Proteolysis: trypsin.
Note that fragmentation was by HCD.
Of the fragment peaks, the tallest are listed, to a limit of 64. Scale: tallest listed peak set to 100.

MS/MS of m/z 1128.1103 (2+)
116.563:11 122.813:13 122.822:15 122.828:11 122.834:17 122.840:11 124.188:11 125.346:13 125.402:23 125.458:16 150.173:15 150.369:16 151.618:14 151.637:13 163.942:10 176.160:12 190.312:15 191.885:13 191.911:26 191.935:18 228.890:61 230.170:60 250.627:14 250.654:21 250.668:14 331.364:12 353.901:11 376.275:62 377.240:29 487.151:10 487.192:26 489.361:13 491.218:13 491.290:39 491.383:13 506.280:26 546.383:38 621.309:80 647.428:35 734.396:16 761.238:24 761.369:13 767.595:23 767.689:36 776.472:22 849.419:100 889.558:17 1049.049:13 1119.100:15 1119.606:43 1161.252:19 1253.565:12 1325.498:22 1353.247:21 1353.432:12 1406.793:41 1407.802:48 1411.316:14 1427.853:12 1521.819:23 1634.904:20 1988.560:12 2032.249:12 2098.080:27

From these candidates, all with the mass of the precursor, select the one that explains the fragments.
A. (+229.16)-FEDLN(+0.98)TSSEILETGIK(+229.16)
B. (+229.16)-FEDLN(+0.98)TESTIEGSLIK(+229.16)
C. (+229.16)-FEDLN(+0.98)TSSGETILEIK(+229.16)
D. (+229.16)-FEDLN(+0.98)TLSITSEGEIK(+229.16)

A - (+229.16)-FEDLN(+0.98)TSSEILETGIK(+229.16). b and y ions that find a matching peak: 15 for A, 10 for B, 10 for C and 10 for D.

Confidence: 99%
Peaks accounted for:
b5: 849.419
b3: 621.309
y1: 376.275
whole tag: 230.170
y11 iso1: 1407.802
p-NH3++: 1119.606
y11: 1406.793
y3: 546.383
y4: 647.428
b1: 377.240
b2: 506.280
y12: 1521.819
y5: 776.472
y13: 1634.904
y6: 889.558
b4: 734.396
p-H2O++: 1119.100
y2: 489.361
b9: 1253.565